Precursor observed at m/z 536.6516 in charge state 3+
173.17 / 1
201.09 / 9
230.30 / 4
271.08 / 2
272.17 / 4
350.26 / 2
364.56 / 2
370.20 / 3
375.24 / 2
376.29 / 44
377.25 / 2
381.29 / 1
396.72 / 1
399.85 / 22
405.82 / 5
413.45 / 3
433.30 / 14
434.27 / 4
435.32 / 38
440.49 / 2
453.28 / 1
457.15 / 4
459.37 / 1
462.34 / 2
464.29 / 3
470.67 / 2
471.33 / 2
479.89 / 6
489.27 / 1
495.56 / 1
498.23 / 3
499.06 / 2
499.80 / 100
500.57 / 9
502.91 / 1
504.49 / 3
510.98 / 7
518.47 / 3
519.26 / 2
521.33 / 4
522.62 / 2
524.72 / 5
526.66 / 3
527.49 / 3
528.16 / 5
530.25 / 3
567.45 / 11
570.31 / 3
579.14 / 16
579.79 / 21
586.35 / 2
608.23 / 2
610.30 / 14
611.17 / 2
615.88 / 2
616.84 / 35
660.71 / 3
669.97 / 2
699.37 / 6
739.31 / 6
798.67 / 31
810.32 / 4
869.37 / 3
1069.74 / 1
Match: (+229.16)-AVADLVAEAYK(+229.16) (99%)
Molecular formula: C68[13C]8H124N14[15N]2O21 | Theoretical neutral mass: 1606.9336 Da | Error: -0.4 ppm | Intensity explained: 65% | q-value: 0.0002 | Protein: Armadillo-type fold (PAPYR_6159, A0ABQ8UIE4) | Species: Paratrimastix pyriformis | Measured neutral mass: 1606.933 Da | Order not shown by the fragments: A1-V2, A3-L5, A9-Y10
Interpreted peaks: 376.29 (y1) | 610.30 (y3) | 739.31 (y4) | 370.20 (y4^2+) | 810.32 (y5) | 405.82 (y5^2+) | 201.09 (b2^2+) | 699.37 (b5) | 798.67 (b6) | 399.85 (b6^2+) | 869.37 (b7) | 435.32 (b7^2+) | 499.80 (b8^2+) | 616.84 (b10^2+) | 521.33 (y2-H2O) | 377.25 (y1 13C) | 611.17 (y3 13C)

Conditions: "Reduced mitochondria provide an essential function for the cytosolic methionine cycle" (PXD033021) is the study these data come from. The material is from Paratrimastix pyriformis. Sample details: material: cells; tmt channels: differential centrifugation subcellular fractions (LOPIT). The enzyme used for digestion was trypsin. Peptides were fragmented with CID and the spectra were recorded on Orbitrap Fusion. Fragment m/z values are accurate only to about 0.5.